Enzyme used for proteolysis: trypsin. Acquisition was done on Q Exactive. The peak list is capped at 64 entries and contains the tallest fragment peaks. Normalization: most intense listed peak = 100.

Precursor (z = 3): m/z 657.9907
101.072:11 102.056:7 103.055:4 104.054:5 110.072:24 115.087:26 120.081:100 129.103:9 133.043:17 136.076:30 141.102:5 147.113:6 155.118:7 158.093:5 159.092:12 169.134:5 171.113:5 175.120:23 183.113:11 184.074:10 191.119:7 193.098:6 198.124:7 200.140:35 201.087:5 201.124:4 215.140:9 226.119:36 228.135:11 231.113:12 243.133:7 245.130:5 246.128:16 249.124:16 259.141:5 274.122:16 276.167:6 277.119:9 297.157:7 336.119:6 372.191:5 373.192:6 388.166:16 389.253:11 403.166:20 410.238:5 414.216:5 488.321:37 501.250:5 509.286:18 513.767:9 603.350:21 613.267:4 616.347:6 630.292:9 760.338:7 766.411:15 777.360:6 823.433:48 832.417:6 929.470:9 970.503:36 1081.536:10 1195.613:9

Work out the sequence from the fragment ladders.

The uncharged mass of the precursor at m/z 657.9907 (3+) is 1970.950 Da.

y ladder, starting at 19.018 for water plus a proton, read from the C-terminus:
y1 175.120: +156.102 = R
y2 276.167: +101.047 = T
y3 389.253: +113.086 = L/I
y4 488.321: +99.068 = V
y5 603.350: +115.029 = D
y6 766.411: +163.061 = Y
y7 823.433: +57.022 = G
y8 970.503: +147.070 = F
y10 1195.613: +225.110 = tentatively P + Q, order unknown
Going from the last y ion to the whole peptide (MH+): 776.34 = a gap, not read here

Stepping through the b ions from the N-terminus, beginning from a proton (1.007):
b2 228.135: +227.128 = tentatively A + R, or L/I + N, or Q + V, order unknown
b3 388.166: +160.031 = C(+57.02)
b4 501.250: +113.084 = L/I
b5 630.292: +129.042 = E
b6 777.360: +147.068 = F

Sequence with mass gaps: [227.128 Da]C[+57.0215]LEF[225.110 Da]FGYDVLTR. I and L are not distinguished.

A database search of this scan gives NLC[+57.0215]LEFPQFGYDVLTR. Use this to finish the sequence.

227.128 Da is NL, whose residues add up to 227.127.
225.110 Da is PQ, whose residues add up to 225.111.
Whole peptide: calculated 1970.956 Da, measured 1970.950.

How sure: almost certain
Peak annotations: 175.12 y1 | 276.17 y2 | 389.25 y3 | 488.32 y4 | 603.35 y5 | 766.41 y6 | 823.43 y7 | 970.50 y8 | 1195.61 y10 | 929.47 y15^2 | 228.14 b2 | 388.17 b3 | 501.25 b4 | 630.29 b5 | 777.36 b6 | 158.09 y1-17 | 259.14 y2-17 | 1081.54 y9-17 | 613.27 b5-17 | 760.34 b6-17 | 200.14 a2 | 198.12 int. PQ-28 | 215.14 int. LT | 226.12 int. PQ | 243.13 int. LE | 245.13 int. FP | 246.13 int. LC[+57.0215]-28 | 249.12 int. EF-28 | 274.12 int. LC[+57.0215] | 277.12 int. EF | 336.12 int. GYD | 403.17 int. C[+57.0215]LE | 101.07 imm Q | 102.06 imm E | 120.08 imm F | 133.04 imm C(cam) | 136.08 imm Y